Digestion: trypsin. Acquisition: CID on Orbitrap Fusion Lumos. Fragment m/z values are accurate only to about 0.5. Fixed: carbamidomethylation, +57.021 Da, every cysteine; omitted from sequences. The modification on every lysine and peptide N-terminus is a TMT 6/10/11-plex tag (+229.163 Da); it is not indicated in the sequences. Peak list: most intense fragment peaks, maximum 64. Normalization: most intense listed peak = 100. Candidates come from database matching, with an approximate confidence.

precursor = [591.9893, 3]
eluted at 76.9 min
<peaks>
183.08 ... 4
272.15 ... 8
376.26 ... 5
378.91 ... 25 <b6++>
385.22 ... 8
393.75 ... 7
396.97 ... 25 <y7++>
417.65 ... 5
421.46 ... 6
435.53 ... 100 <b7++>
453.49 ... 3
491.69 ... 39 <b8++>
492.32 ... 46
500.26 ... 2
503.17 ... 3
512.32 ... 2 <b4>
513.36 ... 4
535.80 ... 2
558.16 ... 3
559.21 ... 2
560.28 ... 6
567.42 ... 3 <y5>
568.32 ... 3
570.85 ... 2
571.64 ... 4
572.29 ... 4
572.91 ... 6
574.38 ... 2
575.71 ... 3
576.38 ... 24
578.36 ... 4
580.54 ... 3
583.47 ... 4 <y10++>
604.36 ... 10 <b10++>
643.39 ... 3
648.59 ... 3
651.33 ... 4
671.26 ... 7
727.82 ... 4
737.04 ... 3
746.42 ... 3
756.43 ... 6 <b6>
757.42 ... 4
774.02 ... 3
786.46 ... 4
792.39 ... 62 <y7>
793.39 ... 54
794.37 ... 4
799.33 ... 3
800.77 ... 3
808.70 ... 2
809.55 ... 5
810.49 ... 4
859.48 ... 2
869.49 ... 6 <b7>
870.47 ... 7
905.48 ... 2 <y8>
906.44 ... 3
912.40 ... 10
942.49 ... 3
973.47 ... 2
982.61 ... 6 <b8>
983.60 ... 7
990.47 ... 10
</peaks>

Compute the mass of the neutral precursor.
Multiplying (m/z − 1.00728) by 3 gives a neutral mass of 1772.946 Da.

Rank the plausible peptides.
APGGPM[+15.9949]LLPQTYGAR, probability 99%

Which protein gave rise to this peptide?
Spliceosome associated factor 3, U4/U6 recycling protein (SART3, Q15020), residues 892 to 906.

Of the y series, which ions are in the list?
y5, y7, y8 and y10.

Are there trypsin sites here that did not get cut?
The peptide contains none.